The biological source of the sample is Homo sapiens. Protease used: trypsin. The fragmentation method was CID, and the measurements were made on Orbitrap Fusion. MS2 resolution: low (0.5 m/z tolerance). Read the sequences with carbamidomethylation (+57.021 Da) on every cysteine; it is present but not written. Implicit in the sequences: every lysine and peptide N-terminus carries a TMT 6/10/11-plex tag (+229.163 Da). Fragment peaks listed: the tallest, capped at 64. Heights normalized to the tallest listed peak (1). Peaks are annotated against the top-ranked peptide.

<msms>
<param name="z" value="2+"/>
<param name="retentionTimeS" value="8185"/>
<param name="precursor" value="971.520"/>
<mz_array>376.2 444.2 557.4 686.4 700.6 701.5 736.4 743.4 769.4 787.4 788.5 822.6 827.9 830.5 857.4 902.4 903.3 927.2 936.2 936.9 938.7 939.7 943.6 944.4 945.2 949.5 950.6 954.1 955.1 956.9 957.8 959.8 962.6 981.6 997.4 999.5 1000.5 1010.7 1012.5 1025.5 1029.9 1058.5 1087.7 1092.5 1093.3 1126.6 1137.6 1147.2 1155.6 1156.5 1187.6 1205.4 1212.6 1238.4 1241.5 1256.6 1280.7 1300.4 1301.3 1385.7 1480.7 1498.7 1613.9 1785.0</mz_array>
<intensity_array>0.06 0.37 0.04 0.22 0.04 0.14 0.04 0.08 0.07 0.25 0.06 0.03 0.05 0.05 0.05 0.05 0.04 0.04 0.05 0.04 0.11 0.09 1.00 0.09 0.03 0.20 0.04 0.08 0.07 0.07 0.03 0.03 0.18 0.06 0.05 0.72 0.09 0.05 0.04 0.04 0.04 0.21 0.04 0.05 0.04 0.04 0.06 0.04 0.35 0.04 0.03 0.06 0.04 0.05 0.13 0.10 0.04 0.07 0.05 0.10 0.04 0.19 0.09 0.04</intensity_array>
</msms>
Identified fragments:
m/z 701.5: y7
m/z 830.5: y8
m/z 943.6: y9
m/z 1058.5: y10
m/z 1155.6: y11
m/z 1256.6: y12
m/z 1385.7: y13
m/z 1498.7: y14
m/z 444.2: b2
m/z 557.4: b3
m/z 686.4: b4
m/z 787.4: b5
m/z 999.5: b7
m/z 1241.5: b9
m/z 1137.6: y11-H2O
m/z 1480.7: y14-H2O
m/z 769.4: b5-H2O
m/z 981.6: b7-H2O
m/z 1280.7: b10-H2O
m/z 1613.9: b13 or y15
m/z 962.6: p-H2O++
m/z 788.5: b5 M+1
m/z 944.4: y9 M+1
m/z 1000.5: b7 M+1
m/z 1156.5: y11 M+1
Putative peptide: VDIETPN(deam)LEGTLTGPR (confidence 99%)
Elemental formula: C81[13C]4H141N20[15N]O30; Calculated monoisotopic mass: 1941.0258 Da; Cleavages seen: 8 of 15; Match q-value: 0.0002; From protein: Neuroblast differentiation-associated protein AHNAK (AHNAK, Q09666); Taxon: Homo sapiens; Precursor neutral mass: 1941.025 Da; Order not shown by the fragments: V1-D2, G10-R16